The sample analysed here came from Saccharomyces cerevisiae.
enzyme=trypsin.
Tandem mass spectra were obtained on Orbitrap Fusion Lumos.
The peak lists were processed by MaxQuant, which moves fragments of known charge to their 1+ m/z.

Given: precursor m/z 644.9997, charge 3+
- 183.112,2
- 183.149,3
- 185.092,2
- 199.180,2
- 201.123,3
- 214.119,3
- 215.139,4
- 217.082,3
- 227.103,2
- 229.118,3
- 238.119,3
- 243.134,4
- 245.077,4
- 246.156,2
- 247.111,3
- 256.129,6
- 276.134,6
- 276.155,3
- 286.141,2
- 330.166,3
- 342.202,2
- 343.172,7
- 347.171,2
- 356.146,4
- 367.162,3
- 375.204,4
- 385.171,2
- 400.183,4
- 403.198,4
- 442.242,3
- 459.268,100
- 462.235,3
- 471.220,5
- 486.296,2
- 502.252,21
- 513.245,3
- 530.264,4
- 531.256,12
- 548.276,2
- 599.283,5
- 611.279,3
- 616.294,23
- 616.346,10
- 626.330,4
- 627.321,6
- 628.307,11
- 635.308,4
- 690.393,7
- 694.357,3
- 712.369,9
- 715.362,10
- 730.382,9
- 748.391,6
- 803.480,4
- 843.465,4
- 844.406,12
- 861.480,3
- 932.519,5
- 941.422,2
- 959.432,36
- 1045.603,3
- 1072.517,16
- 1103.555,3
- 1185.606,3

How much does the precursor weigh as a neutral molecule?
1931.977 Da, where the mass equals 3 times (m/z − 1.00728).

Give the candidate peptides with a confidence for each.
VM(+15.99)TSISILLDEVNPEEK
ID confidence: 99%

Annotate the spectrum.
y2 = 276.155, y4 = 502.252, y5 = 616.294, y6 = 715.362, y7 = 844.406, y8 = 959.432, y9 = 1072.517, y10 = 1185.606, b2 = 247.111, b5 = 548.276, b6 = 635.308, b7 = 748.391, b8 = 861.480, y8-H2O = 941.422, y8-H2O 2+ = 471.220, b2-CH4SO = 183.112, b5-H2O = 530.264, b7-H2O = 730.382, b8-H2O = 843.465, internal LLD = 342.202, internal PEE = 356.146

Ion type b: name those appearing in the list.
b2, b5, b6, b7 and b8.

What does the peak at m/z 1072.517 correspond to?
Peak m/z 1072.517 -> y9: the last 9 residues (LDEVNPEEK), charge 1+.

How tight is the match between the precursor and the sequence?
The computed m/z is 644.9993; the error is therefore +0.6 ppm.

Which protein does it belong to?
Coatomer subunit beta (SEC26, P41810), residues 623 to 639.